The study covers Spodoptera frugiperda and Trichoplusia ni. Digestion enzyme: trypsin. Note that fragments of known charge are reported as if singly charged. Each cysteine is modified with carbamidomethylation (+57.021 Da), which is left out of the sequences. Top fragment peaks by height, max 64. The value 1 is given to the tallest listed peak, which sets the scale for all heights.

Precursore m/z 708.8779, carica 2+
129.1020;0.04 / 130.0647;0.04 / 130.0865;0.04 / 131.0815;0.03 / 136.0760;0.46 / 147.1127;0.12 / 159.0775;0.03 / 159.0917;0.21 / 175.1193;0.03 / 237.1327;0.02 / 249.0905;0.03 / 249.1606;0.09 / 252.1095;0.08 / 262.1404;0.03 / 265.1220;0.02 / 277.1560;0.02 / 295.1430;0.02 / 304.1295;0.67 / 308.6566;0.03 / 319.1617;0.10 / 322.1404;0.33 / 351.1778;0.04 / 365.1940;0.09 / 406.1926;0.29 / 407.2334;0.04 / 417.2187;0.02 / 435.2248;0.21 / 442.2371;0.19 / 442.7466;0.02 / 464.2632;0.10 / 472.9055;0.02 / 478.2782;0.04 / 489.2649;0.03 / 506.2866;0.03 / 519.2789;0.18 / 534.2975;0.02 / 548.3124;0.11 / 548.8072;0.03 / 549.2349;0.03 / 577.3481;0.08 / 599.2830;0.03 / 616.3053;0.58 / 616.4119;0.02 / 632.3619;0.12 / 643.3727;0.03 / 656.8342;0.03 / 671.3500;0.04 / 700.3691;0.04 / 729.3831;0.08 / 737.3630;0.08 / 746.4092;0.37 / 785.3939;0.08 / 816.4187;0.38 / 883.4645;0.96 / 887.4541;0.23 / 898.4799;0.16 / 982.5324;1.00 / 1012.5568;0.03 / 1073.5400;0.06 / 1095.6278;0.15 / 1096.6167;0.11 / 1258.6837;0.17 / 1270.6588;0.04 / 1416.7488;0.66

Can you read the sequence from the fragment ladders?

In neutral form, the 2+ precursor at m/z 708.8779 has a mass of 1415.741 Da.

y ladder (C-terminus first), start = water + proton (19.018):
y1 147.1127: +128.0949 = K
y2 262.1404: +115.0277 = D
y3 319.1617: +57.0213 = G
y4 406.1926: +87.0309 = S
y5 519.2789: +113.0863 = L/I
y6 632.3619: +113.0830 = L/I
y7 746.4092: +114.0473 = N
y8 883.4645: +137.0553 = H
y9 982.5324: +99.0679 = V
y10 1095.6278: +113.0954 = L/I
y11 1258.6837: +163.0559 = Y
The last y ion falls 158.06 short of MH+, which corresponds to a gap that could be A + S, or G + T

Beginning at a proton (1.007), read the b ions from the N-terminus:
b2 159.0775: +158.0702 = a gap that could be A + S, or G + T
b3 322.1404: +163.0629 = Y
b4 435.2248: +113.0844 = L/I
b5 534.2975: +99.0727 = V
b6 671.3500: +137.0525 = H
b7 785.3939: +114.0439 = N
b8 898.4799: +113.0860 = L/I
b? 1270.6588: +372.1789 = a gap (residues unknown)
Remaining mass between the last b ion and MH+ - H2O: 128.08 = K

Result: [gap 158.0702]YLVHNLLSGDK, incomplete where a mass is shown. Read L as L or I.

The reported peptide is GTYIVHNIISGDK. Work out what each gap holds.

The gap of 158.0702 is GT, calculated 158.069.
Peptide mass: 1415.741 Da (calculated).

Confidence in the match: 99%
Peak assignments:
y1-H2O: 129.1020
y1-NH3: 130.0865
a2: 131.0815
imm(Y): 136.0760
y1: 147.1127
b2: 159.0775
internal-VH: 237.1327
internal-YI-CO: 249.1606
internal-HN: 252.1095
y2: 262.1404
internal-YI: 277.1560
b3-H2O: 304.1295
y3: 319.1617
b3: 322.1404
internal-VHN: 351.1778
y7-NH3(2+): 365.1940
y4: 406.1926
b4-H2O: 417.2187
b4: 435.2248
y8(2+): 442.2371
internal-IVHN: 464.2632
internal-HNII: 478.2782
b9(2+): 506.2866
y5: 519.2789
b5: 534.2975
y10(2+): 548.3124
y6: 632.3619
b6: 671.3500
prec-NH3(2+): 700.3691
y7-NH3: 729.3831
y7: 746.4092
b7: 785.3939
y8: 883.4645
b8: 898.4799
y9: 982.5324
y10: 1095.6278
y11: 1258.6837
b12: 1270.6588
prec: 1416.7488